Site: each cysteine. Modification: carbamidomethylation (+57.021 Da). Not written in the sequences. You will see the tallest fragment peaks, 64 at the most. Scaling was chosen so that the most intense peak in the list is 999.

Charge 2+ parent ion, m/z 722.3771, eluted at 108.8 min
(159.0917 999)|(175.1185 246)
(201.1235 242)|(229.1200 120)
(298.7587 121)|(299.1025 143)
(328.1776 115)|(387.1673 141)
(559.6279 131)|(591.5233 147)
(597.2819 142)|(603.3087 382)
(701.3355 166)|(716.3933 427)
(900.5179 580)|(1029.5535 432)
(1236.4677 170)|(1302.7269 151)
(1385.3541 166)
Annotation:
imm. W: 159.0917
y8: 900.5179
y9: 1029.5535
y6: 716.3933
y5: 603.3087
y1: 175.1185
a2: 201.1235
WEA internal: 387.1673
b2: 229.1200
Ranking:
1. DLWEALLGEIER [near certain, 99%]
Molecular formula: C65H102N16O21
Calculated monoisotopic mass: 1442.7405 Da
Mass error: -0.6 ppm
Bonds covered: 6 of 11
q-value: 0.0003
Neutral mass: 1442.740 Da
Residues the ladder does not order: D1-L2, A5-L6, G8-E11

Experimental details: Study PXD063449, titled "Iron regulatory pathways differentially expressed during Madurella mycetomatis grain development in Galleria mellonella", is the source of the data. Source organism: Madurella mycetomatis. Mycelia grown 7 days in iron-deplete medium, ground in liquid nitrogen, SDS lysis, FASP tryptic digest; 250 ng peptides on Dionex RSLCnano with Q Exactive, 2 h 13 min gradient, Top15 DDA; Proteome Discoverer search. Sample conditions: strain: MM55; material: mycelia; treatment: iron limitation; time: 7 days; medium: iron-deplete yeast nitrogen base with glucose and glutamine, pH 6.5; extract: SDS lysate, FASP tryptic digest. Digestion was done with trypsin. Spectra were recorded on Q Exactive using HCD fragmentation.